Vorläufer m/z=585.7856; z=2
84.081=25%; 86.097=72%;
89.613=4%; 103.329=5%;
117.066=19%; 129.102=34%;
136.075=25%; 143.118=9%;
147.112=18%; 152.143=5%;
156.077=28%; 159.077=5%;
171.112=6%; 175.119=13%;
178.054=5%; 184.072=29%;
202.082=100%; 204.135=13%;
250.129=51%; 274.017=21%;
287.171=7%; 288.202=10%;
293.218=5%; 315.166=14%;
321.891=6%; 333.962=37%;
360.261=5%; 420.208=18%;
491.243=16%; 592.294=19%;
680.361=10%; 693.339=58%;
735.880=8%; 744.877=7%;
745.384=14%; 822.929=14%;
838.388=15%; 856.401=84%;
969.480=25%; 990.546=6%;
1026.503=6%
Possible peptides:
#1 (cam)-SGLYTTASEGK (85%)
#2 something unlisted (15%)
Calculated mass: 1169.5564 Da
Error: +0.2 ppm
Share of listed intensity explained: 71%
Bond coverage: 10 of 10
Measured neutral mass: 1169.557 Da
Fragment annotation:
- y1, 147.112
- y2, 204.135
- y4, 420.208
- y5, 491.243
- y6, 592.294
- y7, 693.339
- y8, 856.401
- y9, 969.480
- y10, 1026.503
- b2, 202.082
- b3, 315.166
- b8, 838.388
- y1-H2O, 129.102
- b2-H2O, 184.072
- a1, 117.066
- a3, 287.171
- int. GL-CO, 143.118
- int. AS, 159.077
- int. GL, 171.112
- Imm-K-NH3, 84.081
- Imm-L/I, 86.097
- Imm-Y, 136.075

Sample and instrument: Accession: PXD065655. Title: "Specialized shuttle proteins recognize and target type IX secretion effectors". Sample species: Flavobacterium johnsoniae. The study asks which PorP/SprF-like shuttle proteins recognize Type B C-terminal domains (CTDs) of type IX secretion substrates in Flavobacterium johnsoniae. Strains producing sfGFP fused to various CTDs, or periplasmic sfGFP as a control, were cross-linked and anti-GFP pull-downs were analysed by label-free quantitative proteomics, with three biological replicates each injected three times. Conditions of this sample: strain: CJ1827 (streptomycin-resistant derivative of ATCC 17061); material: cell lysate; medium: Casitone Yeast Extract (CYE); extract: anti-GFP co-immunoprecipitation after DSSO cross-linking. Proteolytic enzyme: trypsin. Instrument: Q Exactive Plus. The peak lists were processed by MaxQuant, which moves fragments of known charge to their 1+ m/z.